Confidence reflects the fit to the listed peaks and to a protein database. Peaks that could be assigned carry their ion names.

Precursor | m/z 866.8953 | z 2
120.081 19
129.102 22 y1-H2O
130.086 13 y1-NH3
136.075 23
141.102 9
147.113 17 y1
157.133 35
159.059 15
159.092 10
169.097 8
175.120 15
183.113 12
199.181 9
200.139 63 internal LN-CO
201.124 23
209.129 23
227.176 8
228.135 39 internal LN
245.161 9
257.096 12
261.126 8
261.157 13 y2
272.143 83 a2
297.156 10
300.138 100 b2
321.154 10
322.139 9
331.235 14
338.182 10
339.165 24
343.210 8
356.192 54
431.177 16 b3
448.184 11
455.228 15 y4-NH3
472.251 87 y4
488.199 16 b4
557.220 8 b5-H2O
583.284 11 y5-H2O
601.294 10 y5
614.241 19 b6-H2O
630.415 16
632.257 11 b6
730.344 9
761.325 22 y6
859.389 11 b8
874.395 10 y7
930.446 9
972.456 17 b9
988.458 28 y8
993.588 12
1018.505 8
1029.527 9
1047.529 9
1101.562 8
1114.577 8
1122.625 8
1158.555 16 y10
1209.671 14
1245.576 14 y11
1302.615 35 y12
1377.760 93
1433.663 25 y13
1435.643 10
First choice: (+26)-LC(cam)MGSGLNLC(cam)EPNNK (0.90)
Precursor mass error: +1.0 ppm; Backbone bonds with an ion: 12 of 14; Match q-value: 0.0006; Protein match: Serotransferrin (TF, P02787); Location: 516-530; Organism: Homo sapiens; Observed mass: 1731.776 Da

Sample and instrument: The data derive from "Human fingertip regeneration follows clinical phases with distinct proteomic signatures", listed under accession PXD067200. The origin of the sample is Homo sapiens. Sample conditions: material: wound fluid; clinical group: fingertip amputation wound; treatment: silicone finger cap. Digestion of the proteins employed trypsin. Instrument: Q Exactive HF.